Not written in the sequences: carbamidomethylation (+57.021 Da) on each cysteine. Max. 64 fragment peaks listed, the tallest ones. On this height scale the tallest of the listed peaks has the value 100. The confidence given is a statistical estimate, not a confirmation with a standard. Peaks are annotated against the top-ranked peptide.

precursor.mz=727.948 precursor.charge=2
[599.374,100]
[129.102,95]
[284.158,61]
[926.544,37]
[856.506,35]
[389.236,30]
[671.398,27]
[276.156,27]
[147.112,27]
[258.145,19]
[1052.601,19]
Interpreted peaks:
y5 599.37
y1-H2O 129.10
b3-H2O 284.16
y8 926.54
b8 856.51
y3 389.24
y12 2+ 671.40
y2 276.16
y1 147.11
y2-H2O 258.15
Peptide candidates:
#1 ISTVKDVLPLLEK (confidence 99%)
Formula: C67H119N15O20 | Calculated monoisotopic mass: 1453.8756 Da | Share of listed intensity explained: 96% | Cleavages seen: 6 of 12 | Measured neutral mass: 1453.881 Da | Stretches of unproven order: S2-K5, D6-L8, P9-L10

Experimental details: The sample under study is from Amycolatopsis mediterranei S699. Recorded for this sample: material: cells. Enzyme: trypsin. Note that the instrument was Q Exactive.